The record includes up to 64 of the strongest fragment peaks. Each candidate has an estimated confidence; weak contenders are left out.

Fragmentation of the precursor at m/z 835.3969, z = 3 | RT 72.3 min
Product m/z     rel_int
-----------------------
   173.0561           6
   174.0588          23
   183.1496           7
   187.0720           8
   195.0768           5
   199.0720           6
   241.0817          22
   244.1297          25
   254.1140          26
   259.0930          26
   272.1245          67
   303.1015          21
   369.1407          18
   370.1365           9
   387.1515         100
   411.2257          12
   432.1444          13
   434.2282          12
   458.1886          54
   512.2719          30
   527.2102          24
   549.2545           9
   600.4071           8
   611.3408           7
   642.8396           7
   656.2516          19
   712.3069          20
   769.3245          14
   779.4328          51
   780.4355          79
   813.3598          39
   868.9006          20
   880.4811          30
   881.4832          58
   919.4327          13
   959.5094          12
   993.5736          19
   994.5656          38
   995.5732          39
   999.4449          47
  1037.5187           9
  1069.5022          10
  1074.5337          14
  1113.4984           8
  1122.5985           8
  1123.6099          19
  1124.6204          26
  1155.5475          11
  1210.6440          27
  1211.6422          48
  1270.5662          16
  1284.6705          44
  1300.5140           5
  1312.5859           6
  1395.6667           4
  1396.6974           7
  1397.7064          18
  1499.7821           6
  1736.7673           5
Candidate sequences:
  [+42.0106]-MEEETNTQSKPLDDEDINILK | fairly confident, 90%
Modified residues: acetylation on the N-terminus | Formula: C104H170N26O43S | Precursor mass error: +2.1 ppm | Matched intensity: 11% | Cleavages seen: 7 of 20 | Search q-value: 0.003 | From protein: 26S protease regulatory subunit 7, putative (PF3D7_1311500, Q8IEK3) | Neutral mass: 2503.169 Da
Fragment ions:
mz,ion
600.4071,y5
959.5094,y8
1074.5337,y9
1284.6705,y11
642.8396,y11++
174.0588,b1
303.1015,b2
432.1444,b3

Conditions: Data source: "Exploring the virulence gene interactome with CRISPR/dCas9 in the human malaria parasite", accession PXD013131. The sample material stems from Plasmodium falciparum 3D7. Conditions of this sample: strain: 3D7. The proteins were cleaved with trypsin. These are HCD spectra acquired on Q Exactive HF-X.